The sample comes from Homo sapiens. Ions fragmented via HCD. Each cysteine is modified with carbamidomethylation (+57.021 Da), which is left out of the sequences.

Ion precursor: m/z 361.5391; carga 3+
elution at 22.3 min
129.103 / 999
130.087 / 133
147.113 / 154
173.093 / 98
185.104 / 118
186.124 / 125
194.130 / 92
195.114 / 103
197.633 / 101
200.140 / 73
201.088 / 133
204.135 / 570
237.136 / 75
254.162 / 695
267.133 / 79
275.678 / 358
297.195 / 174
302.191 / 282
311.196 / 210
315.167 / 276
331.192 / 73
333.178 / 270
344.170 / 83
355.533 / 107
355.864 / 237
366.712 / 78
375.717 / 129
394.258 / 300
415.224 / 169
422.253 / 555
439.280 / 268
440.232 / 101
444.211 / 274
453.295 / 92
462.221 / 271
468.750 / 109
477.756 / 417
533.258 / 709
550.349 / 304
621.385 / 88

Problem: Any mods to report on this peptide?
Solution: None to report.

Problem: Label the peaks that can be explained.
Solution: {"147.113": "y1 +K", "204.135": "y2 +G", "333.178": "y3 +E", "462.221": "y4 +E", "533.258": "y5 +A", "267.133": "y5^2", "415.224": "y8^2 +PAK", "254.162": "b2 +PR", "422.253": "b4 +PA", "550.349": "b5 +K", "275.678": "b5^2", "621.385": "b6 +A", "311.196": "b6^2", "375.717": "b7^2 +E", "468.750": "b9^2 +EG", "129.103": "y1-H2O", "130.087": "y1-NH3", "186.124": "y2-H2O", "315.167": "y3-H2O", "444.211": "y4-H2O", "237.136": "b2-NH3", "302.191": "b6-H2O^2", "366.712": "b7-H2O^2", "394.258": "a4", "355.533": "precursor-H2O^3", "355.864": "precursor-NH3^3", "173.093": "int. AE-CO", "200.140": "int. AK", "201.088": "int. AE", "297.195": "int. PAK", "453.295": "int. RPAK"}

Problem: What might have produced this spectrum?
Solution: PRPAKAEEGK, probability 0.99

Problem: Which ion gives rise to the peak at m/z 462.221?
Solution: m/z 462.221 is identified as y4, representing the last 4 residues (EEGK), charge 1+.

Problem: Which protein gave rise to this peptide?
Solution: Myosin light chain kinase 2, skeletal/cardiac muscle (MYLK2, Q9H1R3), residues 188 to 197.

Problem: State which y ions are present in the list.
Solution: y1, y2, y3, y4, y5 and y8.

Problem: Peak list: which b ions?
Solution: b2, b4, b5, b6, b7 and b9.